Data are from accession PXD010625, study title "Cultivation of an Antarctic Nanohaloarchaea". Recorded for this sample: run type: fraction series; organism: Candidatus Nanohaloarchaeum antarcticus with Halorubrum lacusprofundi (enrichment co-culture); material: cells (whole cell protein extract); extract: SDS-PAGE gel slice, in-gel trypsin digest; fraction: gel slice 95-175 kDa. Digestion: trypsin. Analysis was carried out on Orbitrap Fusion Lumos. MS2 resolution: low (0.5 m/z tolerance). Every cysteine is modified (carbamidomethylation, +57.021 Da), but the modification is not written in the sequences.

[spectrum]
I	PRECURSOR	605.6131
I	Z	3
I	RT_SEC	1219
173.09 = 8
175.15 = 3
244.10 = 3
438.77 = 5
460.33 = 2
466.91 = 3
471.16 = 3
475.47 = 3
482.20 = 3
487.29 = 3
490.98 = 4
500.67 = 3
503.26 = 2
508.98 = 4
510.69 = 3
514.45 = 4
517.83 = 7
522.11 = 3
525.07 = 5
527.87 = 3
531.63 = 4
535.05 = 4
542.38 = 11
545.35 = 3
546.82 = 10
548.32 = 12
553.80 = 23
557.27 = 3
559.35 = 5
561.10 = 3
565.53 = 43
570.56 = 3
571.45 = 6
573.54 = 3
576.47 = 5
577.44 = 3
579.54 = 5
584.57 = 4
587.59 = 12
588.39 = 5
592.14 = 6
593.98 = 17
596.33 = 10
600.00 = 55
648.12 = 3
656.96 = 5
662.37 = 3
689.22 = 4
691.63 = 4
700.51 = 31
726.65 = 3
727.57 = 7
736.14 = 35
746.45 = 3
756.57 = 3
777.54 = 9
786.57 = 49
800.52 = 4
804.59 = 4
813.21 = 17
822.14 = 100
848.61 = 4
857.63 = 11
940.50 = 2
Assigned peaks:
822.14	y14(2+)
600.00	precursor-H2O(3+)
786.57	y13(2+)
736.14	y12(2+)
700.51	y11(2+)
813.21	y14-H2O(2+) or y14-NH3(2+)
548.32	b11-H2O(2+) or y14(3+)
857.63	y15(2+)
777.54	y13-H2O(2+)
173.09	b2
656.96	y10(2+)
746.45	b8
557.27	b11(2+)
175.15	y1
244.10	b3
503.26	b6
460.33	y3
Putative IDs:
#1 TAATASENHDDIERER, 99%
Chemical formula: C71H115N25O31; Theoretical neutral mass: 1813.8191 Da; Error: -0.9 ppm; Matched intensity: 55%; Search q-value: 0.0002